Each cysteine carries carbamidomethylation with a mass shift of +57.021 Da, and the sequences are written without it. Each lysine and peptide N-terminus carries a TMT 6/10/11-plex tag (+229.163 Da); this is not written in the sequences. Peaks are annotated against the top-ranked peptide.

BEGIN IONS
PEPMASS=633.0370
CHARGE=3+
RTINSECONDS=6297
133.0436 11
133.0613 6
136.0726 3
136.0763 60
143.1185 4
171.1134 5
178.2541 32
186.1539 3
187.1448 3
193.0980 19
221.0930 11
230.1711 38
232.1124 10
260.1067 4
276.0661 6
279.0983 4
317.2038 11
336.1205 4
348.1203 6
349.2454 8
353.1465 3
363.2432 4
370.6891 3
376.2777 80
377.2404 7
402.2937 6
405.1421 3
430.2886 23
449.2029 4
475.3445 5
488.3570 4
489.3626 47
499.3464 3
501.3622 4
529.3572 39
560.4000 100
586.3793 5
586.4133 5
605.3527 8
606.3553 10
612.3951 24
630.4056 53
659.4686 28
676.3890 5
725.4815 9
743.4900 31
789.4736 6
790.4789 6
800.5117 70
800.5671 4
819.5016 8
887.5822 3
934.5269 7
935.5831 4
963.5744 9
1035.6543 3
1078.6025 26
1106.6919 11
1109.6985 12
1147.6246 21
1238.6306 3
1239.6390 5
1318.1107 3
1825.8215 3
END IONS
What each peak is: 560.4000 = y3 | 376.2777 = y1 | 800.5117 = b6 | 136.0763 = Y immonium | 630.4056 = b4 | 489.3626 = y2 | 529.3572 = b3 | 230.1711 = intact tag | 743.4900 = b5 | 659.4686 = y4 | 1078.6025 = b8 | 612.3951 = b4-H2O | 430.2886 = b2 | 193.0980 = internal GY-CO | 133.0436 = C(cam) immonium | 317.2038 = b1 | 221.0930 = internal GY | 232.1124 = internal CV-CO | 725.4815 = b5-H2O | 963.5744 = b7 | 819.5016 = y5 | 934.5269 = y6 | 276.0661 = internal DC | 402.2937 = a2 | 171.1134 = internal LG | 336.1205 = internal GYD | 279.0983 = internal YD | 935.5831 = a7 | 260.1067 = internal CV | 143.1185 = internal LG-CO | 501.3622 = a3 | 449.2029 = internal LGYD | 1238.6306 = b9
Potential peptides:
  SLVTLGYDCVALK, probability 99%
Mods: only the fixed ones
Molecular formula: C80[13C]8H147N17[15N]2O24S
Theoretical neutral mass: 1896.0796 Da
Mass error: +5.0 ppm
Protein: Rhodanese domain protein (Dhaf_1508, B8FP35)
Organism: Desulfitobacterium hafniense
Order not fixed by the main ion series: none

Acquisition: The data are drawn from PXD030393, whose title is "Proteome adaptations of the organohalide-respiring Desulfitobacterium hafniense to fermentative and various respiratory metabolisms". The sample was prepared from Desulfitobacterium hafniense DCB-2. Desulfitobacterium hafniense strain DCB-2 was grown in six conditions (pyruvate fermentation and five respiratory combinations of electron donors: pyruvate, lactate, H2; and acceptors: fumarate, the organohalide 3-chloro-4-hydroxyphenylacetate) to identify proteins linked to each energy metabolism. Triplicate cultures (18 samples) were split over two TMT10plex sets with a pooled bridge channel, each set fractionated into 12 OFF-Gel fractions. Sample details: strain: DCB-2; material: cells; extract: OFF-Gel peptide fraction; fraction: 04. The protease here was trypsin. MS instrument: Orbitrap Fusion Lumos | fragmentation: HCD.